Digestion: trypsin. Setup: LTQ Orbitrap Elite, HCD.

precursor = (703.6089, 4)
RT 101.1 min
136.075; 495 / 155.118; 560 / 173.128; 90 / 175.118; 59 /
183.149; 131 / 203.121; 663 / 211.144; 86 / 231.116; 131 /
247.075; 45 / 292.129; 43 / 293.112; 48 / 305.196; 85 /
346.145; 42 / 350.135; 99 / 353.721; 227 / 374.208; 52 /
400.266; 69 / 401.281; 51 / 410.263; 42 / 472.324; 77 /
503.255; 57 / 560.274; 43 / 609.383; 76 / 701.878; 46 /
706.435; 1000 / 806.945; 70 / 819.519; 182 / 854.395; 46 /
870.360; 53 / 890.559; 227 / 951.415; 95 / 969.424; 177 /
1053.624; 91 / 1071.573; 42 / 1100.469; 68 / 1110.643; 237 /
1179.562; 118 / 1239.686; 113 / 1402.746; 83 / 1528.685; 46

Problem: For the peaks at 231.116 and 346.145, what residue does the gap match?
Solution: Gap 115.029: aspartate (D), residue mass 115.027.

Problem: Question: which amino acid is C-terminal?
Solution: Arginine, written R.

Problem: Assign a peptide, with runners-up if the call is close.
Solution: VMDSGDGVTHTVPIYEGYALPHAILR (99%)

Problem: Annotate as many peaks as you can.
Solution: 706.435 -> y6, 203.121 -> a2, 136.075 -> Imm-Y, 1110.643 -> y10, 353.721 -> y6^2, 890.559 -> y8, 819.519 -> y7, 231.116 -> b2, 183.149 -> internal-PI-CO, 1239.686 -> y11, 350.135 -> internal-YEG, 1053.624 -> y9, 211.144 -> internal-PI, 305.196 -> y5^2, 1402.746 -> y12, 472.324 -> y4, 609.383 -> y5, 806.945 -> y14^2, 1100.469 -> b11, 175.118 -> y1, 374.208 -> internal-PIY, 293.112 -> internal-YE, 701.878 -> y12^2, 247.075 -> internal-MD, 560.274 -> internal-PIYEG, 292.129 -> internal-GYA, 410.263 -> y7^2, 346.145 -> b3

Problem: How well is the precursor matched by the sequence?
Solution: The theoretical m/z is 703.6088, which gives an error of +0.1 ppm.

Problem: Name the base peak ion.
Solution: The peak at m/z 706.435 is the ion y6, which here means the last 6 residues (PHAILR), charge 1+.

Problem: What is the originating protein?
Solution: Actin, cytoplasmic 2 (ACTG1, P63261), residues 152 to 177 (not unique: other genes encoding it, 1).